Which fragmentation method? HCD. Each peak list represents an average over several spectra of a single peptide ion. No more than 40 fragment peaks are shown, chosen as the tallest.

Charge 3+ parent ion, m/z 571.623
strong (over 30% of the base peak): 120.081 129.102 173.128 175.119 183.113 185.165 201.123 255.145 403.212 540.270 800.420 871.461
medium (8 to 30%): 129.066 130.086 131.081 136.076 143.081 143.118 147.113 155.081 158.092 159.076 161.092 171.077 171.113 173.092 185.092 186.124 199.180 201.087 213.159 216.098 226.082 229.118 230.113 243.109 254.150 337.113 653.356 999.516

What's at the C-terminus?
Arginine, symbol R.

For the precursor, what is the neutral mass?
The calculation (m/z − 1.00728) × 3 returns 1711.847 Da.

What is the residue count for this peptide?
The peptide is 15 residues long.

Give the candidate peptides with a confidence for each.
LSAAENQQAFLHPMR, probability 99%

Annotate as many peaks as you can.
175.12 (y1 +R), 403.21 (y3 +PM), 540.27 (y4 +H), 653.36 (y5 +L), 800.42 (y6 +F), 871.46 (y7 +A), 999.52 (y8 +Q), 201.12 (b2 +LS), 158.09 (y1-NH3), 183.11 (b2-H2O), 254.15 (b3-H2O), 173.13 (a2), 131.08 (int SA-CO), 143.08 (int AA), 159.08 (int SA), 173.09 (int AE-CO), 201.09 (int AE), 230.11 (int SAA), 243.11 (int NQ), 120.08 (F immonium)